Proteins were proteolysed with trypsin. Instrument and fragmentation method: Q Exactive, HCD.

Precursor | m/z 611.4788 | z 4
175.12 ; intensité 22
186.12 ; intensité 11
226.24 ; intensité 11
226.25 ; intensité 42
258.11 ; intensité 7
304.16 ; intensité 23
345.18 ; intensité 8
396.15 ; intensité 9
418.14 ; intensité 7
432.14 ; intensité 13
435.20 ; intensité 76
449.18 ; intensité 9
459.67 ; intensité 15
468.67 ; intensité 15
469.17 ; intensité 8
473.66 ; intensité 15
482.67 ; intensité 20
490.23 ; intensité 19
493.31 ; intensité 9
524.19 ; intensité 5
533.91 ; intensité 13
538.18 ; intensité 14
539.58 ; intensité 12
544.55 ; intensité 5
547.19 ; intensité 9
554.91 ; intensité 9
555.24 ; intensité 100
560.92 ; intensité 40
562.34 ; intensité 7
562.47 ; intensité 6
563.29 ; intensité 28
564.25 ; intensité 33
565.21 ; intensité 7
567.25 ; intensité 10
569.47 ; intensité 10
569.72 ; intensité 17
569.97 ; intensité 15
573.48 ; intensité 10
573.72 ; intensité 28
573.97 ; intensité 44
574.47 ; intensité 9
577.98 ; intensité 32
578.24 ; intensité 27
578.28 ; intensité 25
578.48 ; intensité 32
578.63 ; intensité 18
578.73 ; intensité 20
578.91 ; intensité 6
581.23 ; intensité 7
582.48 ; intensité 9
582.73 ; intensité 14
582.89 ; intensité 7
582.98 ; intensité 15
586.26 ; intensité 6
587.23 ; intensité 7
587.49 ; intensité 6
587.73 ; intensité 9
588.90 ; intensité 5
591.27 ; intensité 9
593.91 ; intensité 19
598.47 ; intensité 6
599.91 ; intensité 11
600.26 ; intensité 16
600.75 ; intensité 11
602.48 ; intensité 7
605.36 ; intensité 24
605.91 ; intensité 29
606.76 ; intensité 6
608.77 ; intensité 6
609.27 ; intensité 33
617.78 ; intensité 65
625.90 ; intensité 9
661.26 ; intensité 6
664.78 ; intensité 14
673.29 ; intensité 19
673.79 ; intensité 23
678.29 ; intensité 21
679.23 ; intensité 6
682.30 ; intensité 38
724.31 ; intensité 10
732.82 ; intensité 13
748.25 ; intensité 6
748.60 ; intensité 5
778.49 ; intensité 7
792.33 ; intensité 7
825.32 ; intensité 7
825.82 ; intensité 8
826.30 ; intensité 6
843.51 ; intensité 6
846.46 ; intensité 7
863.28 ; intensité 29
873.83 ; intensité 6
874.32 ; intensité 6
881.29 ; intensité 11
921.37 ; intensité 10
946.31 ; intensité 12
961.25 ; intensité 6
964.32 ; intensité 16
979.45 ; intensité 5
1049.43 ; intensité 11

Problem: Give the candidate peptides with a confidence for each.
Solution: EAEHDDS(ph)DTEGKQENNEMER (near certain)

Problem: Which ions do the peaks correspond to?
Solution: 435.20 y3; 617.78 y10(2+); 682.30 y11(2+); 609.27 y10-NH3(2+); 564.25 y4; 673.79 y11-NH3(2+); 304.16 y2; 175.12 y1; 678.29 y5; 673.29 y11-H2O(2+); 732.82 y12(2+); 1049.43 y8; 881.29 b8-H3PO4; 724.31 y12-NH3(2+); 921.37 y7; 449.18 b4-H2O; 792.33 y6; 582.89 y14(3+); 661.26 y5-NH3; 961.25 b8-H2O; 826.30 b14(2+); 874.32 b15-H2O(2+); 679.23 b6-H2O; 608.77 y10-H2O(2+); 873.83 y14(2+)

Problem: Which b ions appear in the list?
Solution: b14.